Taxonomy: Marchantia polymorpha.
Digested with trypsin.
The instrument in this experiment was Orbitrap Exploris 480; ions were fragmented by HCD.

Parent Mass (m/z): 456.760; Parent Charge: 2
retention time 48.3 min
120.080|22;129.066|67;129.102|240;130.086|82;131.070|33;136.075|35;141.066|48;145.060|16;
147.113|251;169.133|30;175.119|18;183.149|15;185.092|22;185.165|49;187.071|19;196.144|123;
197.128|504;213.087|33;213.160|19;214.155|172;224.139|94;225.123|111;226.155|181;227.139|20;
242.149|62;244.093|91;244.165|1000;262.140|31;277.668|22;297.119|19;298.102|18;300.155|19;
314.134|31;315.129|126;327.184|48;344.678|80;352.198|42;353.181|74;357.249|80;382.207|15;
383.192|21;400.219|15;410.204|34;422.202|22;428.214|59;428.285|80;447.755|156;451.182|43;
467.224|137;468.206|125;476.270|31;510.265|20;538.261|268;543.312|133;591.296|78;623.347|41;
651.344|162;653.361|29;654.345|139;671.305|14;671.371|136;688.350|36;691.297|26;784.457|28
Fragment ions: y1 at 147.113, y2 at 244.165, y3 at 357.249, y4 at 428.285, y5 at 543.312, y6 at 671.371, y7 at 784.457, b2 at 242.149, y1-H2O at 129.102, y1-NH3 at 130.086, y2-H2O at 226.155, y2-NH3 at 227.139, y6-H2O at 653.361, y6-NH3 at 654.345, y6-H2O++ at 327.184, b2-H2O at 224.139, b2-NH3 at 225.123, b3-H2O at 352.198, b3-NH3 at 353.181, b4-H2O at 467.224, b4-NH3 at 468.206, b5-H2O at 538.261, b6-H2O at 651.344, a2 at 214.155, p-H2O++ at 447.755, internal DA at 187.071, internal QD at 244.093, internal DAL at 300.155, internal QDA at 315.129, internal LQDA at 428.214
Call: QLQDALPK - very high, 99%
Modified residues: none | Bonds covered: 7 of 7